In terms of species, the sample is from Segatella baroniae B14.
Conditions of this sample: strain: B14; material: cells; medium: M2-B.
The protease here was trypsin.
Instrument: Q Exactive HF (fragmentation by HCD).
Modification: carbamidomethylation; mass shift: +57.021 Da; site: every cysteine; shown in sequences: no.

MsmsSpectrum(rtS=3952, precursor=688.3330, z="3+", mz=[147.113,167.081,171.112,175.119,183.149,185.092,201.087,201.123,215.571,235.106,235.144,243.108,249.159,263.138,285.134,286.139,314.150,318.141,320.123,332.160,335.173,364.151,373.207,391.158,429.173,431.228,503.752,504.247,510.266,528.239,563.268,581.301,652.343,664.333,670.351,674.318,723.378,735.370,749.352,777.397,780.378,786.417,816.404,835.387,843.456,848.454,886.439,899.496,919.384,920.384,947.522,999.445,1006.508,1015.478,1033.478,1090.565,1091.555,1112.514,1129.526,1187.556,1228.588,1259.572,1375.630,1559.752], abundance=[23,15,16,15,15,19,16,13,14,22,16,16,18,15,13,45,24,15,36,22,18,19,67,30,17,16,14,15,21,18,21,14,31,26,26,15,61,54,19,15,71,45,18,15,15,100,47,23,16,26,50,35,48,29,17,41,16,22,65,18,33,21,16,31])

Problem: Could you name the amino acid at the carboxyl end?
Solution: Lysine, i.e. K.

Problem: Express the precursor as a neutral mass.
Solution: Using (m/z − 1.00728) × 3, the mass is 2061.977 Da.

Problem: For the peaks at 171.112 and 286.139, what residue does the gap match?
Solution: Between the peaks lies a gap of 115.027, matching aspartate (D), for which the residue mass is 115.027.

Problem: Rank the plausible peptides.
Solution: IGDFAPSFVNEYAAAHPEK
Probability: 99%

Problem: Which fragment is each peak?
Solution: 147.113 is y1, 373.207 is y3, 510.266 is y4, 581.301 is y5, 652.343 is y6, 723.378 is y7, 886.439 is y8, 1015.478 is y9, 1129.526 is y10, 1228.588 is y11, 1559.752 is y14, 780.378 is y14²⁺, 171.112 is b2, 286.139 is b3, 504.247 is b5, 835.387 is b8, 1112.514 is y10-NH3, 314.150 is int. PSF-H2O, 320.123 is int. GDF, 332.160 is int. PSF, 364.151 is int. EYA, 391.158 is int. GDFA, 431.228 is int. PSFV, 674.318 is int. PSFVNE
Probable second peptide in the scan: ADNQVLASLEGMK, charge 2, m/z 688.35; its peaks: 335.173 is y3, 429.173 is b4, 528.239 is b5, 664.333 is y6, 735.370 is y7, 848.454 is y8, 947.522 is y9